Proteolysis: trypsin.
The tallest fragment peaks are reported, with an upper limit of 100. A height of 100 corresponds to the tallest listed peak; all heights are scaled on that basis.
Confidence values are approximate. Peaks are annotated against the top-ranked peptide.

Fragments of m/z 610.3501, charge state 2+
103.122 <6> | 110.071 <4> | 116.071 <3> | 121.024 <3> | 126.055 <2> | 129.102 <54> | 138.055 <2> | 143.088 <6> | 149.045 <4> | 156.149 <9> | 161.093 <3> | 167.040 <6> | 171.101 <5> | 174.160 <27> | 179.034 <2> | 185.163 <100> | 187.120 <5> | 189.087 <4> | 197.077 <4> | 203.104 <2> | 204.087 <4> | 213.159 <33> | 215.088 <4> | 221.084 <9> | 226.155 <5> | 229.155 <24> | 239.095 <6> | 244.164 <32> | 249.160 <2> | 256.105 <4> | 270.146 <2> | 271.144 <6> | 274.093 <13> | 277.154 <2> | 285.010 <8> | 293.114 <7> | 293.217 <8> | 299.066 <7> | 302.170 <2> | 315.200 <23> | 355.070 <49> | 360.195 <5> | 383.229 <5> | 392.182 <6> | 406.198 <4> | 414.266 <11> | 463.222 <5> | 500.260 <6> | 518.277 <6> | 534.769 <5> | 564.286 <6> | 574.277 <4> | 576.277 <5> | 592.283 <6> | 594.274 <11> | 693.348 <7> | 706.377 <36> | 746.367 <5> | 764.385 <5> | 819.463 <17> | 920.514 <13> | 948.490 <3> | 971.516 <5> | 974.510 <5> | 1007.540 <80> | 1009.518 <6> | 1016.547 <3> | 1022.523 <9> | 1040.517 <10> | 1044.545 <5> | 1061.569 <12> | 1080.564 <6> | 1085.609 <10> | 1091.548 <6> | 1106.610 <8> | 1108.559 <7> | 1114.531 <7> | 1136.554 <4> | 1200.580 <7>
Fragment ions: [(244.164, "y2 +PK"), (315.200, "y3 +A"), (414.266, "y4 +V"), (706.377, "y6 +YE"), (819.463, "y7 +I"), (920.514, "y8 +T"), (1007.540, "y9 +S"), (1106.610, "y10 +V"), (213.159, "b2 +LV"), (129.102, "y1-H2O"), (226.155, "y2-H2O"), (383.229, "b4-H2O"), (185.163, "a2"), (161.093, "int. ST-CO"), (189.087, "int. ST"), (249.160, "int. IY-CO"), (277.154, "int. IY"), (293.114, "int. YE"), (302.170, "int. STI"), (392.182, "int. YEV"), (406.198, "int. IYE"), (463.222, "int. YEVA")]
Sequence: LVSTIYEVAPK - very strong
Modifications: none
Calculated mass: 1218.6860 Da
Error: -0.3 ppm
Explained intensity: 52%
Bonds covered: 8 of 10
Measured neutral mass: 1218.686 Da